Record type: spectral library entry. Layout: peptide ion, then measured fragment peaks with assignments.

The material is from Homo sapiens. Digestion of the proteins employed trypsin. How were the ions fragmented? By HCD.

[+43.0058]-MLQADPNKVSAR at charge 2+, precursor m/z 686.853
129.102 12
130.086 2
131.118 3
147.059 11 a1
175.053 31 b1
175.119 9 y1
186.124 2
200.103 3 internal QA
212.103 2 internal PN
215.139 5
217.137 12
226.155 3
238.093 3
240.134 2
242.150 13 internal LQ
243.116 4
244.165 6
245.132 4
253.129 2
288.137 13 b2
297.119 3
305.164 4
313.186 3 internal LQA
315.130 6 internal QAD
329.145 2
333.188 11 y3
340.197 5 internal PNK
341.182 2
358.209 2
359.212 3
373.189 5
377.713 2 y7-NH3^2
380.167 3
386.227 16 y7^2
399.169 2 b3-NH3
416.196 4 b3
417.210 2
428.213 3 internal LQAD
432.256 7 y4
439.266 3 internal PNKV
443.739 3 y8^2
444.227 2
479.260 3 y9^2
534.283 9 y10-H2O^2
534.774 8 y10-NH3^2
543.288 7 y10^2
560.350 5 y5
582.311 5
599.829 13 y11^2
665.348 8
674.393 5 y6
678.349 4
719.383 2
754.420 5 y7-NH3
771.446 100 y7
868.463 2 y8-H2O
886.473 23 y8
940.484 2 y9-NH3
957.510 35 y9
1018.527 4
1067.561 3 y10-H2O
1068.541 5 y10-NH3
1085.568 16 y10
1198.650 5 y11
Conf.: 99%

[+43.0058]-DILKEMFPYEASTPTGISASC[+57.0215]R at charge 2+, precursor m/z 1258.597
120.081 2 imm F
129.102 20
175.119 6 y1
201.124 3 internal IS
213.124 3
229.119 4
231.150 4
240.134 5 internal KE-H2O
242.186 8 internal LK
244.129 7 a2
258.145 3 internal KE
261.091 4 internal EM
272.124 46 b2
357.214 2 a3
369.215 2 internal PTGI
385.208 22 b3
389.185 4 internal KEM
390.167 3 internal PYE
405.215 4
408.159 5 internal EMF
422.181 4 y3
461.204 2 internal PYEA
466.303 3
474.241 3
484.313 3 internal ILKE
502.270 3 internal LKEM
508.259 3
536.253 16 internal KEMF
564.249 4
580.250 10 y5
581.329 3
599.337 8
607.309 3
615.354 3
624.335 9 b5-H2O
625.317 5 b5-NH3
642.345 24 b5
649.337 5
697.389 3
750.356 4 y7
756.361 2 b6-NH3
762.422 4
773.386 10 b6
851.399 2 y8
877.449 3
931.431 4 y9-NH3
948.455 25 y9
1017.489 2
1049.501 5 y10
1066.990 3
1136.534 9 y11
1207.571 17 y12
1215.608 4
1318.590 2
1336.614 9 y13
1499.671 8 y14
1552.703 5
1575.266 3
1578.724 5 y15-H2O
1596.730 100 y15
1725.781 3 y16-H2O
1743.798 22 y16
1874.840 13 y17
1985.863 2 y18-H2O
Conf.: 99%

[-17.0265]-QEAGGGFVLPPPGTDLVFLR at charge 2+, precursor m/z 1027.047
133.061 2
134.993 2
175.119 2 y1
362.181 1
369.140 1 b4
408.150 2 b5-H2O
426.161 6 b5
435.271 2 y3
455.187 1 a6
465.172 3 b6-H2O
483.183 36 b6
509.289 1
557.816 5 y10^2
584.246 2
602.256 24 a7
606.342 20 y11^2
612.241 3 b7-H2O
630.251 58 b7
647.423 3 y5
662.883 1 y12^2
701.324 5 a8
711.308 2 b8-H2O
729.319 24 b8
777.414 1
842.404 2 b9
1017.572 6 y9
1114.625 7 y10
1193.667 2 y11-H2O
1194.662 2 y11-H2O 13C
1211.677 100 y11
1324.761 15 y12
1423.829 4 y13
Conf.: 99%